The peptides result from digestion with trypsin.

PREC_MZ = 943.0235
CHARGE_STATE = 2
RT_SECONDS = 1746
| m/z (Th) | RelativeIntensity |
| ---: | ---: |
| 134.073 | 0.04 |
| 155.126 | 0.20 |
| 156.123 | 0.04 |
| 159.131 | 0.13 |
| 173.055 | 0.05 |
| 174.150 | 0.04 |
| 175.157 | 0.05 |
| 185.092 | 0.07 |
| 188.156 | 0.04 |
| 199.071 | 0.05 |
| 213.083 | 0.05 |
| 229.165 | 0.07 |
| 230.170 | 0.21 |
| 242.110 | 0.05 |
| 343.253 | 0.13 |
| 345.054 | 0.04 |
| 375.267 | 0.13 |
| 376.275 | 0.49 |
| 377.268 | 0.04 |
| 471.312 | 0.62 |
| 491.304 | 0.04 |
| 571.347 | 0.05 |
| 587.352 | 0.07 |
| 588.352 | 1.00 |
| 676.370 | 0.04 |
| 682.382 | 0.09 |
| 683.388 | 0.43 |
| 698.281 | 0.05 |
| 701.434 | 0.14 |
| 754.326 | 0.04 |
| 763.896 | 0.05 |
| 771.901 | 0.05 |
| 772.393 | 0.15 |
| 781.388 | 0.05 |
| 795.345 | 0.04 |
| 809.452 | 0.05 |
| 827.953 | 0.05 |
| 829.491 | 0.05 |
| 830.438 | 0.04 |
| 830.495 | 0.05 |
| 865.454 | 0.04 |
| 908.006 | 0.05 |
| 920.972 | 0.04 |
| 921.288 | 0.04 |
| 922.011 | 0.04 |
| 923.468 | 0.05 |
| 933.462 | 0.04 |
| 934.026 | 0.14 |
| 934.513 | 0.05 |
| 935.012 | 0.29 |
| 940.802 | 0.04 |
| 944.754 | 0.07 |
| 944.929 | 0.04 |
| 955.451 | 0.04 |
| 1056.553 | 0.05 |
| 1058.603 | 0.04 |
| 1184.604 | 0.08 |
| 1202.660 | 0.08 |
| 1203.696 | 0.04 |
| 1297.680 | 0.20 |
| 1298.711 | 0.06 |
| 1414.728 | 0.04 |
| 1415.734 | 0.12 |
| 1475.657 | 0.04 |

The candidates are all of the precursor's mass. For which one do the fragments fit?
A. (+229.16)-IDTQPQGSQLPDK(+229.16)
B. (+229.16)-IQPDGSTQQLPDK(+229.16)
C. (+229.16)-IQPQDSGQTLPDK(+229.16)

The peptide is (+229.16)-IQPDGSTQQLPDK(+229.16) (B).

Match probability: 0.99
Assignments: 376.28 (y(1)) | 491.30 (y(2)) | 588.35 (y(3)) | 701.43 (y(4)) | 829.49 (y(5)) | 1058.60 (y(7)) | 1202.66 (y(9)) | 1414.73 (y(11)) | 771.90 (y(12)(2+)) | 343.25 (b(1)) | 471.31 (b(2)) | 683.39 (b(4)) | 1056.55 (b(8)) | 1184.60 (b(9)) | 1297.68 (b(10)) | 934.03 (precursor-H2O(2+)) | 934.51 (precursor-NH3(2+)) | 173.06 (int(DG)) | 230.17 (tag ion)